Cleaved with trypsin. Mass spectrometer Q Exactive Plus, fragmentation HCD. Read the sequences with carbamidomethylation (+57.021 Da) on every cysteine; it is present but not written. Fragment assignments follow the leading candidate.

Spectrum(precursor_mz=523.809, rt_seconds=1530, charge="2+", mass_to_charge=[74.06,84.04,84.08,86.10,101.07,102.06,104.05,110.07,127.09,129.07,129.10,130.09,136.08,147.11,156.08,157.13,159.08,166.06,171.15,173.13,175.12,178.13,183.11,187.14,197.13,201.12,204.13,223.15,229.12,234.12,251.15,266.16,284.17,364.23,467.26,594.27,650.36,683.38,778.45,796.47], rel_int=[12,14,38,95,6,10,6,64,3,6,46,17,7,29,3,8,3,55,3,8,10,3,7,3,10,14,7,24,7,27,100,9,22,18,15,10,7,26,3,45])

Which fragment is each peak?
147.11 (y1+), 284.17 (y2+), 683.38 (y6+), 796.47 (y7+), 467.26 (y8++), 251.15 (b2+), 364.23 (b3+), 650.36 (b6+), 129.10 (y1-H2O+), 130.09 (y1-NH3+), 266.16 (y2-H2O+), 223.15 (a2+), 173.13 (int. SL-CO), 183.11 (int. SL-H2O), 201.12 (int. SL), 84.04 (immonium Q-NH3), 84.08 (immonium K-NH3), 86.10 (immonium L/I), 101.07 (immonium Q), 110.07 (immonium H)

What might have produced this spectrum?
IHLAQSLHK
Assignment confidence: 0.99